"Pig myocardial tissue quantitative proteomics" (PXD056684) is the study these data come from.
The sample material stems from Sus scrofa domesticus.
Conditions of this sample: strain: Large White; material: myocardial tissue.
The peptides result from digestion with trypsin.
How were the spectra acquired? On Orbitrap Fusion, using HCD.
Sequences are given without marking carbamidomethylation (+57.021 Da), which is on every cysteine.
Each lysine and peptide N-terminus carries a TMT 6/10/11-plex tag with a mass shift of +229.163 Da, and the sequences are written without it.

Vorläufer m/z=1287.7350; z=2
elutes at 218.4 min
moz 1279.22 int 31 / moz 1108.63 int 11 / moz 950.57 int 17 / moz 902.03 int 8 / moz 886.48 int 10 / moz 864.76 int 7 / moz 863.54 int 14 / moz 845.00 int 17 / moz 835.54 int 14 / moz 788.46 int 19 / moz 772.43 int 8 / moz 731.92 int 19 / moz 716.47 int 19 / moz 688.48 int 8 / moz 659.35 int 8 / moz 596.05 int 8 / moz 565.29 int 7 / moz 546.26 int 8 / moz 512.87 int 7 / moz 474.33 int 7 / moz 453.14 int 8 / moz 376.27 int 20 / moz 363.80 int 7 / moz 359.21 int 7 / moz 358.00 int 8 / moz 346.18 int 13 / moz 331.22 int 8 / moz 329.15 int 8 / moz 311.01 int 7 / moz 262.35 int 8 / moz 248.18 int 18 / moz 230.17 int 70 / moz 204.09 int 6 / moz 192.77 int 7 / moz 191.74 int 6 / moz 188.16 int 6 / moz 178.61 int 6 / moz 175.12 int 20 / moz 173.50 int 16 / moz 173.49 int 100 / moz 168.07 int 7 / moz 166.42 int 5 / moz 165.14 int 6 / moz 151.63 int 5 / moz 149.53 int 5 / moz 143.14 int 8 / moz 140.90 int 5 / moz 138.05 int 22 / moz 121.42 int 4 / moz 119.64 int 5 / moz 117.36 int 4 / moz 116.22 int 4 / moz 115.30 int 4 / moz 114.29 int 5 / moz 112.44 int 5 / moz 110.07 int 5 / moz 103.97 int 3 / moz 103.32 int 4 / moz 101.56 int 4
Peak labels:
175.12 → y1
346.18 → y3
546.26 → y5
659.35 → y6
772.43 → y7
886.48 → y8
1108.63 → y18++
359.21 → b1
716.47 → b2
863.54 → b3
950.57 → b4
731.92 → b9++
788.46 → b10++
845.00 → b11++
902.03 → b12++
329.15 → y3-NH3
331.22 → a1
688.48 → a2
835.54 → a3
1279.22 → p-NH3++
230.17 → cleaved tag
Top candidate: EKFSPLTSNLINLLAENGR
ID confidence: very high
PTMs: only the fixed ones
Error: -1.1 ppm
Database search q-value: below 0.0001